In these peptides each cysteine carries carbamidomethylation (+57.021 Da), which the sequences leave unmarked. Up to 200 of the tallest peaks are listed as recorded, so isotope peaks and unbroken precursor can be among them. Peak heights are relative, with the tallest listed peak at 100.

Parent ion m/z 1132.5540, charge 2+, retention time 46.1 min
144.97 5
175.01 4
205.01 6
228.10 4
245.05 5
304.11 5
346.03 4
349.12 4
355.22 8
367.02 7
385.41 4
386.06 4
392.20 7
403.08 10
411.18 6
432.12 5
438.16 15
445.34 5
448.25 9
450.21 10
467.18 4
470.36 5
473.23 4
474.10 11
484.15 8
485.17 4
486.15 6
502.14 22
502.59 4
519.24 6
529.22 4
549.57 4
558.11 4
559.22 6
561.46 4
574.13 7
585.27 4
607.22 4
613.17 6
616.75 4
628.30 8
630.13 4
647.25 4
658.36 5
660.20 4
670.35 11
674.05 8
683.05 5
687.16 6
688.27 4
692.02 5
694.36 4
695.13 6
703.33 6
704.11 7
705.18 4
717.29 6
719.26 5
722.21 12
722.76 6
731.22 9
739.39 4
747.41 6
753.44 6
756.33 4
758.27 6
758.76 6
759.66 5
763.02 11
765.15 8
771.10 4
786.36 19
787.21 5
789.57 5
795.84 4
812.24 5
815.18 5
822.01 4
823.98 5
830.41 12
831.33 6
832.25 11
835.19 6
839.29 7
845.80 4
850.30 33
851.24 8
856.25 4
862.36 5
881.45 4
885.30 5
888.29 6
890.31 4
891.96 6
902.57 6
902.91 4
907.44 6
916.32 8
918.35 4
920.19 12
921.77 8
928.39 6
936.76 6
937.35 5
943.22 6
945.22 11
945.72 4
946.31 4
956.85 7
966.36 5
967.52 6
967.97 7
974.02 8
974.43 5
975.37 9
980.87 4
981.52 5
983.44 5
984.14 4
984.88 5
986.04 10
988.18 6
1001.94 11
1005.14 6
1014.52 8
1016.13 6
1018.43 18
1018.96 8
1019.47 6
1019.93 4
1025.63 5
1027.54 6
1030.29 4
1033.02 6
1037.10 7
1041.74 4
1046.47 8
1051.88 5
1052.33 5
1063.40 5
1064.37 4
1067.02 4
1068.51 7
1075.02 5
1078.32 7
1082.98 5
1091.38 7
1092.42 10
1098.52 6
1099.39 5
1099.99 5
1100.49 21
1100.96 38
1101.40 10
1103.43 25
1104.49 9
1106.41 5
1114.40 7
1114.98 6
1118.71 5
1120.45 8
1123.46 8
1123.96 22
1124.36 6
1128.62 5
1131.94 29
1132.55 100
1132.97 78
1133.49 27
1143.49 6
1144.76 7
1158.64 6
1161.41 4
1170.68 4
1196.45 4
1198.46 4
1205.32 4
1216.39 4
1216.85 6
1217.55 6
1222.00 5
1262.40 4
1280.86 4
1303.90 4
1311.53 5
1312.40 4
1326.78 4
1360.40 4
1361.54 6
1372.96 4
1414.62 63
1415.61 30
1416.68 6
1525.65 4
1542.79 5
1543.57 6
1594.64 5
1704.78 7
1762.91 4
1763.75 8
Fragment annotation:
- y1, 175.01
- y2, 304.11
- y3, 432.12
- y6, 731.22
- y7, 830.41
- y9, 1046.47
- y10, 1103.43
- y13, 1414.62
- y14, 1542.79
- y16, 1762.91
- b2, 245.05
- b4, 403.08
- b5, 502.14
- b6, 559.22
- b7, 722.21
- b8, 850.30
- b11, 1161.41
- y8-NH3, 928.39
- y11-H2O, 1198.46
- y14-NH3, 1525.65
- b5-H2O, 484.15
- b8-H2O, 832.25
- b10-H2O, 1030.29
- b11-H2O, 1143.49
- precursor-H2O^2, 1123.46
- y7 13C, 831.33
- b8 13C, 851.24
- y10 13C, 1104.49
- y13 13C, 1415.61
Putative peptide: M[Oxidation]PSAVGYQPTLGTDVGELQER
Posterior probability: 0.99
Formula: C96H154N26O35S; Calculated mass: 2263.0791 Da; Cleavages seen: 13 of 20; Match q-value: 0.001; Precursor neutral mass: 2263.093 Da; Stretches of unproven order: M1-P2, S3-A4, P9-L11, T13-D14, G16-L18

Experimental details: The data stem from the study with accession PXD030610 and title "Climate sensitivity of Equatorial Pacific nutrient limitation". Proteolytic enzyme: trypsin. Spectra were acquired on Orbitrap Fusion. MS2 resolution: low (0.5 m/z tolerance).